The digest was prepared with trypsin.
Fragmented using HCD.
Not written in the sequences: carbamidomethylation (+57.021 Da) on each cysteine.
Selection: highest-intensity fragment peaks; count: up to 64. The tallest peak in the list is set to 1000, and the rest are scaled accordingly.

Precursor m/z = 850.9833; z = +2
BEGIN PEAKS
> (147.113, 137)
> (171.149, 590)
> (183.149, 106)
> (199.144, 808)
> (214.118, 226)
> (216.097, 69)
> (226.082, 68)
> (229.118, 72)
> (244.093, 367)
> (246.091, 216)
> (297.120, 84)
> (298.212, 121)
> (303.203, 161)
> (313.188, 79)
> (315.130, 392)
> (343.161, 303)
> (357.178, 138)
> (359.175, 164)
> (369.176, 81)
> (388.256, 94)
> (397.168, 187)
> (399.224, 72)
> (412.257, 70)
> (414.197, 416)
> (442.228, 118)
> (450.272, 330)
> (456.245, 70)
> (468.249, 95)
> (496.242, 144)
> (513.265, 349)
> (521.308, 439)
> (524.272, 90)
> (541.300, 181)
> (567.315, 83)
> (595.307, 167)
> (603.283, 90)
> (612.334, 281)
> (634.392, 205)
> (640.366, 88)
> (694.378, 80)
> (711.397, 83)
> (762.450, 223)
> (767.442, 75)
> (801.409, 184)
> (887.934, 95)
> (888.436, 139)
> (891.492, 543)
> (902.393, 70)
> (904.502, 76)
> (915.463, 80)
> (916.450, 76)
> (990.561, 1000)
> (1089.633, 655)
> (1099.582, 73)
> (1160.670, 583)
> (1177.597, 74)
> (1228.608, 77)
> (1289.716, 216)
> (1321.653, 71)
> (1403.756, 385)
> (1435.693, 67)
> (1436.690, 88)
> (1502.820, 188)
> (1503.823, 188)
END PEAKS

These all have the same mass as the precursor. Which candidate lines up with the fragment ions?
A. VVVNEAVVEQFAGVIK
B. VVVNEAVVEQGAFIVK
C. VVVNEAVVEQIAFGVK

The answer is VVVNEAVVEQIAFGVK, option C.

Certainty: 0.99
Identified fragments: {"147.11": "y1", "303.20": "y3", "450.27": "y4", "521.31": "y5", "634.39": "y6", "762.45": "y7", "891.49": "y8", "990.56": "y9", "1089.63": "y10", "1160.67": "y11", "1289.72": "y12", "1403.76": "y13", "1502.82": "y14", "199.14": "b2", "298.21": "b3", "412.26": "b4", "541.30": "b5", "612.33": "b6", "711.40": "b7", "524.27": "b5-NH3", "595.31": "b6-NH3", "694.38": "b7-NH3", "171.15": "a2", "214.12": "internal VN", "216.10": "internal NE-CO", "226.08": "internal NE-H2O", "229.12": "internal VE", "244.09": "internal NE", "297.12": "internal NEA-H2O", "313.19": "internal VVN", "315.13": "internal NEA", "343.16": "internal VNE", "357.18": "internal VEQ", "399.22": "internal EAVV", "414.20": "internal VNEA", "442.23": "internal VVNE", "456.25": "internal VVEQ", "1503.82": "y14 isotope"}